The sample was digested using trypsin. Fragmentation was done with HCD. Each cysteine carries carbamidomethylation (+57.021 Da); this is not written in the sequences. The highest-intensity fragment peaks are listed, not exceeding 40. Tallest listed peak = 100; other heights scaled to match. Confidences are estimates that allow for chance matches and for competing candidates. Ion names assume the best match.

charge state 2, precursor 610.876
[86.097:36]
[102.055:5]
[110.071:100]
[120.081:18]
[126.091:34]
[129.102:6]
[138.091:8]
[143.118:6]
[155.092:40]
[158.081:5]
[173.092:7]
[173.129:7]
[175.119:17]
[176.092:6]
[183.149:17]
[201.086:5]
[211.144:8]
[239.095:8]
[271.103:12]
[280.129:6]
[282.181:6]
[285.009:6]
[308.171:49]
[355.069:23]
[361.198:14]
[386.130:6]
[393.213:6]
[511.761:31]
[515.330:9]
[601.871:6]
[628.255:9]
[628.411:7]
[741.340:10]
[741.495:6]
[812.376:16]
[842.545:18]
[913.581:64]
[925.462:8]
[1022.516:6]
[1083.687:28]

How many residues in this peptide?
The peptide has 11 residues.

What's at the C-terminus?
Arginine (R).

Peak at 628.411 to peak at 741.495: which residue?
The gap amounts to 113.084; the matching residue is leucine or isoleucine (L/I) at residue mass 113.084.

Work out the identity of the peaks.
y1 +R at 175.119 | y5 at 515.330 | y6 +L at 628.411 | y7 +L at 741.495 | y8 +T at 842.545 | y9 +A at 913.581 | y10 +K(+42.01) at 1083.687 | b2 +HK(+42.01) at 308.171 | b3-18 at 361.198 | p-18(2+) at 601.871 | int AT at 173.092 | L/I immonium at 86.097 | H immonium at 110.071 | K(ac)-17 immonium at 126.091 | K(ac) immonium at 143.118

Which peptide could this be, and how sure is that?
HK(+42.01)ATLLGLGLR
Conf.: high

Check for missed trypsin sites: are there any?
No, none.